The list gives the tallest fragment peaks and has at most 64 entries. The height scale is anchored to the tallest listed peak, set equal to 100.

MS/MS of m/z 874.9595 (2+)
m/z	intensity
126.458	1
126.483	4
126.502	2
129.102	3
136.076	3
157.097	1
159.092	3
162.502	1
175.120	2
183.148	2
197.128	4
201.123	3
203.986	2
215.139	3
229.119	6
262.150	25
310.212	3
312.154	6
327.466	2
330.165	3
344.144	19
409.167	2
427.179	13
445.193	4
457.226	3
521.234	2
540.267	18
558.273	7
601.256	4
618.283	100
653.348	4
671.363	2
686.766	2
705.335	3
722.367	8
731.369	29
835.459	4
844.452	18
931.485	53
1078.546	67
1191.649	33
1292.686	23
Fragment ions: y6 618.283 | y10 1078.546 | y9 931.485 | y11 1191.649 | y7 731.369 | y2 262.150 | y12 1292.686 | b3 344.144 | y8 844.452 | b5-18 540.267 | b5 558.273 | b2 229.119 | int DLT-18 312.154 | b6-18 653.348 | int DDLT 445.193 | y6-17 601.256 | int LT-18 197.128 | a2 201.123 | int DLT 330.165 | b4 457.226 | int LT 215.139 | b6 671.363 | y1 175.120 | y5 521.234
Likeliest peptide: IDDLTLFSLIPGSDSR
Estimated probability: 0.99
Other contenders: none
Chemical formula: C77H125N19O27
Calculated monoisotopic mass: 1747.8992 Da
Backbone bonds with an ion: 12 of 15
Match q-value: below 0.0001
Protein: VPS9 domain-containing protein (SMACR_04942, A0A8S8ZCM2)
Residues: 897-912
Species: Sordaria macrospora
Neutral mass: 1747.904 Da
Stretches of unproven order: I1-D2, G12-D14

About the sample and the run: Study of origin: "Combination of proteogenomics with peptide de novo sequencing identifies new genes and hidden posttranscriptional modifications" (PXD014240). Sample species: Sordaria macrospora. Conditions of this sample: strain: R19027 (wild type); genotype: wild type; genome: PRJNA391581; material: mycelium; time: 7 days; medium: BMM liquid medium; method: trypsin digestion, pH 8. enzyme=trypsin.